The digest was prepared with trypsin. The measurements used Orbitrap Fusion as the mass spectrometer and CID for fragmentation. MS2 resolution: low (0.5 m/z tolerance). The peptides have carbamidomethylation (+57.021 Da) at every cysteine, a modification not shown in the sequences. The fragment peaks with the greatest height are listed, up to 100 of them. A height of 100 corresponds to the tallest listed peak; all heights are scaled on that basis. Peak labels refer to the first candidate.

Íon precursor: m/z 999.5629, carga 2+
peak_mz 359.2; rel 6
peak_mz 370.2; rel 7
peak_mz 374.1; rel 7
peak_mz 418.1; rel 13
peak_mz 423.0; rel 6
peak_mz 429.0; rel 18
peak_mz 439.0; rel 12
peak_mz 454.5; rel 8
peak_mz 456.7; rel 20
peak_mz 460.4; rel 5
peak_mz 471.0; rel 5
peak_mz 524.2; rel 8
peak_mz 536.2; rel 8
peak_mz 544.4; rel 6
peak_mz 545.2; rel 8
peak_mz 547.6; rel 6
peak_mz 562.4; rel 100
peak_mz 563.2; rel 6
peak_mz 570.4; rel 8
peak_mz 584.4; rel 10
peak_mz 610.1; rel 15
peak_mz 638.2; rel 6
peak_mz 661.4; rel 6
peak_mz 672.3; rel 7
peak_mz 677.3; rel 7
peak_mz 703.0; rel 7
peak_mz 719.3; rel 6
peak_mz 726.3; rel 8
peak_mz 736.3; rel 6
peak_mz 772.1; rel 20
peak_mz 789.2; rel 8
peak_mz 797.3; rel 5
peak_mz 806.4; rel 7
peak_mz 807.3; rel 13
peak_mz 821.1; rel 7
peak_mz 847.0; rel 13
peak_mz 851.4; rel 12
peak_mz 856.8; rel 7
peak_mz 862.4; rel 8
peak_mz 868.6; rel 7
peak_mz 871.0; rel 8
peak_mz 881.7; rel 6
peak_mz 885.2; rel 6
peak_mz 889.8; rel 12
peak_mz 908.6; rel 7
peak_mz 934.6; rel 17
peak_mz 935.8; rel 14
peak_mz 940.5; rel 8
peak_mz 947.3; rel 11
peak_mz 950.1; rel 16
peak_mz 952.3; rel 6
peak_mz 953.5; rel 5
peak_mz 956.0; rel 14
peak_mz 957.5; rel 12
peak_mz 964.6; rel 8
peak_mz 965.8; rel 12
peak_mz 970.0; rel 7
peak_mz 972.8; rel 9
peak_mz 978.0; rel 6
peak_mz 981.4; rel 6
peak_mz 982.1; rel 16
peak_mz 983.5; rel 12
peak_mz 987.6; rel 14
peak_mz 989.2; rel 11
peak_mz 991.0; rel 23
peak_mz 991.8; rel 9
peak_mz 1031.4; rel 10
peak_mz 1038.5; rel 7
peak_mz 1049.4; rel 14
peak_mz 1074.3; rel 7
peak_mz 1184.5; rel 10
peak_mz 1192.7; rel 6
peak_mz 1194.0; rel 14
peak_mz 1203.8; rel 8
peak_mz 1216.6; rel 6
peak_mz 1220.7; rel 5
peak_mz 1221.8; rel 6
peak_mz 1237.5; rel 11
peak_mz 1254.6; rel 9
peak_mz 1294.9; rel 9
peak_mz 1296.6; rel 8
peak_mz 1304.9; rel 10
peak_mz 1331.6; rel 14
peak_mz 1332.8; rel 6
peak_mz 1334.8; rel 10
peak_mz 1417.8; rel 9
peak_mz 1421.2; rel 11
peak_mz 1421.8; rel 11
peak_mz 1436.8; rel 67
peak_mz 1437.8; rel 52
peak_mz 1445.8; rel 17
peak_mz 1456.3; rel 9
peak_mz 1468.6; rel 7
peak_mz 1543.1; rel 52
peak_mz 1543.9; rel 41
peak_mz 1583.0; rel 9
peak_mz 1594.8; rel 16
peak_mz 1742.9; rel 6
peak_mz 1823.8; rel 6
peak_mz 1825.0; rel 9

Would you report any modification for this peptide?
None to report.

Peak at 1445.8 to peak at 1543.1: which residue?
Gap of 97.3 observed, consistent with residue mass 97.1 for proline (P).

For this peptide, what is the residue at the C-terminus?
Arginine (R).

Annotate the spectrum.
y5 = 562.4 | y6 = 677.3 | y7 = 806.4 | y8 = 934.6 | y13 = 1445.8 | y14 = 1543.1 | y14^2+ = 772.1 | y16 = 1742.9 | b11 = 1192.7 | b13 = 1436.8 | y3-NH3 = 359.2 | y5-H2O = 544.4 | y9-H2O = 987.6 | b5-NH3 = 536.2 | b8-H2O = 862.4 | b12-NH3 = 1304.9 | b13 isotope = 1437.8 | y14 isotope = 1543.9

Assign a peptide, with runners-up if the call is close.
RVAEPLITLAKEDSVSNR
Estimated confidence: 99%